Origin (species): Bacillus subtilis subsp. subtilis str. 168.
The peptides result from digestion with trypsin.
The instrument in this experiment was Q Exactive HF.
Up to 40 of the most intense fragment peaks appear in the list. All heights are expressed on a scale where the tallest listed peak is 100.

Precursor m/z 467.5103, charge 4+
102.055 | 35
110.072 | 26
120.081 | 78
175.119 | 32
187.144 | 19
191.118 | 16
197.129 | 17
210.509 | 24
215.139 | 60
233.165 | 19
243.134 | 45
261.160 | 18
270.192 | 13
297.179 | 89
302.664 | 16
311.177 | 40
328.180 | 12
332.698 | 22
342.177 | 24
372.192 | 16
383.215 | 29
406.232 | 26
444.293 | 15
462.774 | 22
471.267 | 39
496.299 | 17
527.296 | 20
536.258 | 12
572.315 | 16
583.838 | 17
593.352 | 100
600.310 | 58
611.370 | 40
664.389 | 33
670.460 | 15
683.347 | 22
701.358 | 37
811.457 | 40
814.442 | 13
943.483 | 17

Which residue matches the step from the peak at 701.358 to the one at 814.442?
The gap is 113.084, which matches leucine or isoleucine (L/I), residue mass 113.084.

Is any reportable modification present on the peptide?
None.

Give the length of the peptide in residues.
A total of 16 residues.

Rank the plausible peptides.
RISNETLEIFAPLAHR, 99%

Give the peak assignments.
593.352,y5
297.179,y5 2+
120.081,immonium F
215.139,internal TL
600.310,b5
243.134,internal LE
811.457,y7
471.267,b4
701.358,b6
102.055,immonium E
664.389,y6
175.119,y1
383.215,y3
110.072,immonium H
406.232,y7 2+
342.177,b6-H2O 2+
683.347,b6-H2O
332.698,y6 2+
462.774,y8 2+
527.296,y9 2+
233.165,internal IF-CO
187.144,internal TL-CO
261.160,internal IF
197.129,internal TL-H2O
583.838,y10 2+
943.483,b8
496.299,y4
572.315,a5
270.192,b2
814.442,b7

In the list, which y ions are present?
y1, y3, y4, y5, y6, y7, y8, y9 and y10.

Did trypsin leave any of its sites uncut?
Missed cleavages: 1; C-terminal to R1.

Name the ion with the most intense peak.
Peak m/z 593.352 -> y5: the last 5 residues (PLAHR), charge 1+.